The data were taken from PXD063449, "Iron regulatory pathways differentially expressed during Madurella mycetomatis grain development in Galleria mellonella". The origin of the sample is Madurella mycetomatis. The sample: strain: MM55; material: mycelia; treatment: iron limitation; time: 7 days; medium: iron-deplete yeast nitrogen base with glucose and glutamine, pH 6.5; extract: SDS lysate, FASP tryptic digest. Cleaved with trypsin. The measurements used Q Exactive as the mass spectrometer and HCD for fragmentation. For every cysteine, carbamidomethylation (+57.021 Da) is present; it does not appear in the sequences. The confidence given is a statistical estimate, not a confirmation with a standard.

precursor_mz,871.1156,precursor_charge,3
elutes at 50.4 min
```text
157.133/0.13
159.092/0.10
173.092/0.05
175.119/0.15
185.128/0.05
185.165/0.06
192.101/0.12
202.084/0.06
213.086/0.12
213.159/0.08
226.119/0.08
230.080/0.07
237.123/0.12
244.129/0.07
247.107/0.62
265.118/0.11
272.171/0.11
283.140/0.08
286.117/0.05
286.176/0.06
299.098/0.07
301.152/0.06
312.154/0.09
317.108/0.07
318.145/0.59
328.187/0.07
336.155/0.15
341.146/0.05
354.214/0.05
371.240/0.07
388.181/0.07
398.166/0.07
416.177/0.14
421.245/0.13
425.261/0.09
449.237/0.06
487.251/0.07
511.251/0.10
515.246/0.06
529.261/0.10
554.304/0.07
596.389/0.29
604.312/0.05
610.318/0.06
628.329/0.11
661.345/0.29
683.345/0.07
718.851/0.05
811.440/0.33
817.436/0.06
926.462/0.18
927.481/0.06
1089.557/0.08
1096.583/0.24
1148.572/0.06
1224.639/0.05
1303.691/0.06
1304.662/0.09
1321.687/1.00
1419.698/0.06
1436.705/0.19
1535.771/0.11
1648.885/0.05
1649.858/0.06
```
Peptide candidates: {"YTAIVDGSGVLVDPQGIDKEELHR": "high"}
Modifications: none
Molecular formula: C114H183N31O39
Calculated monoisotopic mass: 2610.3289 Da
Precursor error: -1.5 ppm
Matched intensity: 76%
Backbone bonds with an ion: 15 of 23
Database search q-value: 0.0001
Source protein: NAD-specific glutamate dehydrogenase (MMYC01_210667, A0A175VPX0)
Species: Madurella mycetomatis
Residues the ladder does not order: Y1-T2, V5-V10, G16-I17, L22-H23
Fragment annotation:
internal-AI-CO: 157.133
internal-TA: 173.092
y1: 175.119
internal-AI: 185.128
internal-IV-CO: 185.165
internal-DP: 213.086
internal-IV: 213.159
internal-PQ: 226.119
a2: 237.123
internal-DK: 244.129
b2-H2O: 247.107
b2: 265.118
internal-PQG: 283.140
internal-TAI: 286.176
internal-GSGV: 301.152
internal-VDP: 312.154
internal-DGSG: 317.108
b3-H2O: 318.145
internal-IVD: 328.187
b3: 336.155
internal-DPQ: 341.146
internal-DPQG: 398.166
a4: 421.245
y3: 425.261
b4: 449.237
internal-PQGID: 511.251
y4: 554.304
y10-NH3++: 604.312
y11++: 661.345
y5: 683.345
y12++: 718.851
y6: 811.440
y7: 926.462
y9: 1096.583
y10: 1224.639
y11-H2O: 1303.691
y11-NH3: 1304.662
y11: 1321.687
y12-NH3: 1419.698
y12: 1436.705
y13: 1535.771
y14: 1648.885